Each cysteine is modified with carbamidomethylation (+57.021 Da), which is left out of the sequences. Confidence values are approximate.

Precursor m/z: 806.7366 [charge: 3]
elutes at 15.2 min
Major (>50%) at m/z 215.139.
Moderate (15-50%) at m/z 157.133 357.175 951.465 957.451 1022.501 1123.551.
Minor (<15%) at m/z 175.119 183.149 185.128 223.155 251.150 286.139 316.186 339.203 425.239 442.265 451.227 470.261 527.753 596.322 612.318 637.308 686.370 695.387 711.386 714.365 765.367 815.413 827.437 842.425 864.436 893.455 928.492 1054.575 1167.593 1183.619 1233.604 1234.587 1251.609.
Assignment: HLMTLVM[+15.9949]DPLQTASVQWFER, probability 0.50 / HLM[+15.9949]TLVMDPLQTASVQWFER, probability 0.50
Neutral mass: 2417.188 Da
Matched peaks (top candidate): {"175.119": "y(1)", "215.139": "internal TL", "223.155": "a(2)", "251.150": "b(2)", "339.203": "internal PLQ", "451.227": "y(3)", "527.753": "b(9)^2", "596.322": "b(5)", "637.308": "y(4)", "695.387": "b(6)", "765.367": "y(5)", "842.425": "b(7)", "864.436": "y(6)", "893.455": "b(8)-CH4SO", "951.465": "y(7)", "957.451": "b(8)", "1022.501": "y(8)", "1123.551": "y(9)", "1167.593": "b(10)", "1233.604": "y(10)-H2O", "1234.587": "y(10)-NH3", "1251.609": "y(10)"}

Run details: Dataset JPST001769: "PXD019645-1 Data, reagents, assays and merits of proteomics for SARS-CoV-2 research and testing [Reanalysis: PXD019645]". The proteins were cleaved with trypsin. MS instrument: Orbitrap Fusion Lumos.